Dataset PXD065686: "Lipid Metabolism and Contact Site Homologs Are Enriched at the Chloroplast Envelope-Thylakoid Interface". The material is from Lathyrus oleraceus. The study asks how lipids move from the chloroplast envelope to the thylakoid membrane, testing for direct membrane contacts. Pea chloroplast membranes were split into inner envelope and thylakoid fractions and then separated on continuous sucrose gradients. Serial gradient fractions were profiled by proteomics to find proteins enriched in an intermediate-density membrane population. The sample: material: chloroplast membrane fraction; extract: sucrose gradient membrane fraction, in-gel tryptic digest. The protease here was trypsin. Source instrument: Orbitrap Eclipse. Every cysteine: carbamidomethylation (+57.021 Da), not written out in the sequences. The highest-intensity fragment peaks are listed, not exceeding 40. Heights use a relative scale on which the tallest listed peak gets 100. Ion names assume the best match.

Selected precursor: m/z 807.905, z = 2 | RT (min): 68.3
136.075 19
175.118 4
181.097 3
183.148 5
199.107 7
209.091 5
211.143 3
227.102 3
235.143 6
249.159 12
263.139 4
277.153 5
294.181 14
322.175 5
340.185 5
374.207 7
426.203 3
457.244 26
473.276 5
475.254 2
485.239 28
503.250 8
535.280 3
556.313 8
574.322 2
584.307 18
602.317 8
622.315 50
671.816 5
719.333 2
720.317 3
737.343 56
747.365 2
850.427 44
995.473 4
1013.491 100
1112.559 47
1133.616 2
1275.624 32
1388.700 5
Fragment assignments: y1 +R (175.12), y5 (535.28), y6 +S (622.32), y7 +N(+0.98) (737.34), y8 +I (850.43), y9 +Y (1013.49), y10 +V (1112.56), y11 +Y (1275.62), y12 +I (1388.70), b2 +EP (227.10), b3 +I (340.19), b4 +Y (503.25), b5 +V (602.32), y7-H2O (719.33), y7-NH3 (720.32), y9-H2O (995.47), b2-H2O (209.09), b3-H2O (322.18), b4-H2O (485.24), b5-H2O (584.31), b6-H2O (747.37), a2 (199.11), a4 (475.25), a5 (574.32), PI-CO internal (183.15), PI internal (211.14), YV-CO internal (235.14), IY-CO internal (249.16), YV internal (263.14), IY internal (277.15), PIY internal (374.21), YVY internal (426.20), PIYV internal (473.28), Y immonium (136.08)
Likeliest peptide: EPIYVYIN(+0.98)STGTTR
Estimated confidence: very high, 99%
Mods: deamidation on N8; Calculated mass: 1613.7937 Da; Share of listed intensity explained: 90%; Bonds covered: 9 of 13; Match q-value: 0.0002; Source protein: ATP-dependent Clp protease proteolytic subunit (KIW84_030541, A0A9D5AWC5); Protein positions: 156-169; Stretches of unproven order: E1-P2, T10-T13